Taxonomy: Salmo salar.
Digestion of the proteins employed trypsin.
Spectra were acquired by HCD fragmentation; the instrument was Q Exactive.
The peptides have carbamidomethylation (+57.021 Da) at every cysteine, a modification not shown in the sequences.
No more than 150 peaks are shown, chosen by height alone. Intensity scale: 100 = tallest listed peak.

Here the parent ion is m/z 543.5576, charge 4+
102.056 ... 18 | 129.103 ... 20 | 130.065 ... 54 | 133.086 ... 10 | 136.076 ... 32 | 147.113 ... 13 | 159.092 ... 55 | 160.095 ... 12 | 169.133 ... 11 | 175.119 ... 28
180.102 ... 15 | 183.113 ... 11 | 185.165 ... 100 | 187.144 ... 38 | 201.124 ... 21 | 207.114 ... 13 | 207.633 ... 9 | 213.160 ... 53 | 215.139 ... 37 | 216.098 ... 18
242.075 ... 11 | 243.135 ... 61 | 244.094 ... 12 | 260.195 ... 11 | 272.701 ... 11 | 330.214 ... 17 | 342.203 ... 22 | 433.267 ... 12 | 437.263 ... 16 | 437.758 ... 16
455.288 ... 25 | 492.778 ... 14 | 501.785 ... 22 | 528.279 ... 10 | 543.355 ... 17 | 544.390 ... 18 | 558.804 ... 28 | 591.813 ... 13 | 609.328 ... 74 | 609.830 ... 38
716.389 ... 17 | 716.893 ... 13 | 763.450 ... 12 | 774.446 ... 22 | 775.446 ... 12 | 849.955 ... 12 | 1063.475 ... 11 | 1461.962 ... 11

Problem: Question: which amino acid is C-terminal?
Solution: R (arginine).

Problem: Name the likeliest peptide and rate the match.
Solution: LVLEVWTLTNEVDDLKKR, almost certain, 99%

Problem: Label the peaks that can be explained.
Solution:
Imm-E: 102.056
Imm-W: 159.092
Imm-W+i: 160.095
y1: 175.119
a2: 185.165
int(TL-CO): 187.144
b2: 213.160
int(TL): 215.139
int(TN): 216.098
int(LE): 243.135
int(NE): 244.094
y4^2: 272.701
y5^2: 330.214
int(VLE): 342.203
y7^2: 437.263
b4: 455.288
y8-H2O^2: 492.778
y8^2: 501.785
int(LEVW): 528.279
y9^2: 558.804
y10^2: 609.328
y10^2+i: 609.830
y12^2: 716.389
y12^2+i: 716.893
y6: 774.446
y6+i: 775.446

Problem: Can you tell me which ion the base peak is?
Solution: mz=185.165; ion=a2; description=the first 2 residues (LV), charge 1+, minus CO

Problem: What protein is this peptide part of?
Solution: Leucine-rich repeat-containing protein DDB_G0290503 isoform X1 (LOC106569441, A0ABM3CUI0), residues 802 to 819.

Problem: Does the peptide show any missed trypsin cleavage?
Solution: 2 found, after K16 and K17.